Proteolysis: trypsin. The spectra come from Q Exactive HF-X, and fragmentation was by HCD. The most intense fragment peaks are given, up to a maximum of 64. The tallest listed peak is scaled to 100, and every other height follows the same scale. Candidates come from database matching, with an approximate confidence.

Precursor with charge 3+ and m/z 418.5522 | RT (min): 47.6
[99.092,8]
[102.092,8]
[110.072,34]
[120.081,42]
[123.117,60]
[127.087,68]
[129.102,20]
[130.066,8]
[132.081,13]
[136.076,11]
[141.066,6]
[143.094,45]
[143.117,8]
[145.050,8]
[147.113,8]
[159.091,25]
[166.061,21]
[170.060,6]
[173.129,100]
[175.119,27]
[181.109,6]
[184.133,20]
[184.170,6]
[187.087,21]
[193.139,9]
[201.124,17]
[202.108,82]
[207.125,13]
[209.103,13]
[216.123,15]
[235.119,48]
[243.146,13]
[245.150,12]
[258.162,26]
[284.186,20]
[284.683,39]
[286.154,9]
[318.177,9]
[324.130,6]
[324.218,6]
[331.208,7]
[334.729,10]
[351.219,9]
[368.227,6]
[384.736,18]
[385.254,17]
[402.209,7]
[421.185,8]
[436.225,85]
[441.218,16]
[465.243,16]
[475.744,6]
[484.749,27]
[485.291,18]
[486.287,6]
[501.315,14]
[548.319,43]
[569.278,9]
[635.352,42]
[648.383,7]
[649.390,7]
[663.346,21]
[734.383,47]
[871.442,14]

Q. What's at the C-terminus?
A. Arginine [R].

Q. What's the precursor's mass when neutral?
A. 1252.635 Da, from (m/z − 1.00728) × 3.

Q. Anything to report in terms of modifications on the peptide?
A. Nope.

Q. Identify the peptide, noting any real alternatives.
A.
- VWPHADYPLR, 99%

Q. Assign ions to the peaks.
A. imm H 110.072, imm Y 136.076, imm W 159.091, y1 175.119, a2 258.162, b2 286.154, int HAD 324.130, y3-NH3 368.227, y3 385.254, int PHAD 421.185, y7(2+) 436.225, y8-H2O(2+) 475.744, y8(2+) 484.749, y4 548.319, y9-NH3(2+) 569.278, y5 663.346, y6 734.383, y7 871.442

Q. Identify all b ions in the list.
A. b2.

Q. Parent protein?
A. Catalase (CAT, D7G1K9), residues 299 to 308.